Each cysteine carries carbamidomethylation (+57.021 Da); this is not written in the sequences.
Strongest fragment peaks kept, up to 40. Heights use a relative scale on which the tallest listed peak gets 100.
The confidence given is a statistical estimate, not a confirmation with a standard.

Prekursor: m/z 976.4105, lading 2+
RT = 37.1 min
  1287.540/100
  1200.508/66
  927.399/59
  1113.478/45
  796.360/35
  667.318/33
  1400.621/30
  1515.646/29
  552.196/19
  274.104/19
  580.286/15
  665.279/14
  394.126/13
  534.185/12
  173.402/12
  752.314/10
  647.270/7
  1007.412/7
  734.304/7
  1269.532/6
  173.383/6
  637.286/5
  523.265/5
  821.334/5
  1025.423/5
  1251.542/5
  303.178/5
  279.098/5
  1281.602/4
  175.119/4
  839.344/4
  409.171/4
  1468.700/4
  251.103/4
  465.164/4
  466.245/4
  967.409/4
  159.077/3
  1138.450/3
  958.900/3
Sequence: SADYDLSSWMESGGYQR
Confidence: near certain, 99%
Modifications: none
Molecular formula: C83H118N22O31S
Theoretical neutral mass: 1950.8054 Da
Error: +0.5 ppm
Intensity explained: 94%
Bonds covered: 15 of 16
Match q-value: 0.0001
Source protein: Uncharacterized protein (FEAC_07740, A0A0D8FVP2)
Position in protein: 75-91
Annotated peaks: {"175.12": "y1", "303.18": "y2", "466.25": "y3", "523.27": "y4", "580.29": "y5", "667.32": "y6", "796.36": "y7", "927.40": "y8", "1113.48": "y9", "1200.51": "y10", "1287.54": "y11", "1400.62": "y12", "1515.65": "y13", "159.08": "b2", "274.10": "b3", "552.20": "b5", "665.28": "b6", "752.31": "b7", "839.34": "b8", "1025.42": "b9", "1269.53": "y11-H2O", "534.19": "b5-H2O", "647.27": "b6-H2O", "734.30": "b7-H2O", "821.33": "b8-H2O", "1007.41": "b9-H2O", "1138.45": "b10-H2O", "637.29": "a6", "967.41": "parent-H2O(2+)", "251.10": "DY-CO internal", "279.10": "DY internal", "394.13": "DYD internal", "465.16": "ADYD internal"}

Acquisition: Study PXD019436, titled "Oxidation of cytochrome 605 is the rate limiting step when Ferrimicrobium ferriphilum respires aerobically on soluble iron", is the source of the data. Origin (species): Ferrimicrobium acidiphilum DSM 19497. Sample details: run type: fraction series; strain: DSM 19497; material: cells; fraction: basic reverse phase fraction 10. Peptides were generated by digestion with trypsin. Acquired on Orbitrap Fusion with HCD.